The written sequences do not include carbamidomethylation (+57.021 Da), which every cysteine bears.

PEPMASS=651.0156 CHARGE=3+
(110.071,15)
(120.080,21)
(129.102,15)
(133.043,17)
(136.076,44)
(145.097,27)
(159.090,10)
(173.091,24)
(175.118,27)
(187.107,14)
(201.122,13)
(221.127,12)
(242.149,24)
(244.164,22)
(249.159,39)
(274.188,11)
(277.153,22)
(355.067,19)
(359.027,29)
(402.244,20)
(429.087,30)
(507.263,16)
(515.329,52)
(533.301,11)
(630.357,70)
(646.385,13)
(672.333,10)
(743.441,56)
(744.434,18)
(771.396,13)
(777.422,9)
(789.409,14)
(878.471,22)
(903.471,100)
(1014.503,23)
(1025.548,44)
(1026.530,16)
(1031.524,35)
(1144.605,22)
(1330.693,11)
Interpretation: TATFSISVLQCLDIQVR, probability 0.99
Monoisotopic mass: 1950.0244 Da | Precursor error: +0.3 ppm | Intensity explained: 59% | Source protein: Eukaryotic initiation factor 4A-III (EIF4A3, P38919) | Residues: 89-105 | Observed mass: 1950.025 Da | Order not shown by the fragments: T1-A2, T3-I6, S7-V8
Assigned peaks: immonium F (120.080), immonium C(cam) (133.043), a2+ (145.097), b2+ (173.091), y1+ (175.118), int SV (187.107), int SI (201.122), int LQ (242.149), y2+ (274.188), y3+ (402.244), y8-H2O++ (507.263), y4+ (515.329), y5+ (630.357), y6+ (743.441), b8-H2O+ (789.409), y7+ (903.471), y8-NH3+ (1014.503), y8+ (1031.524), y9+ (1144.605), y11+ (1330.693)

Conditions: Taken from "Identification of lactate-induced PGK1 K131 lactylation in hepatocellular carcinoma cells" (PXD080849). Taxonomy: Homo sapiens. Cleaved with trypsin. These are HCD spectra.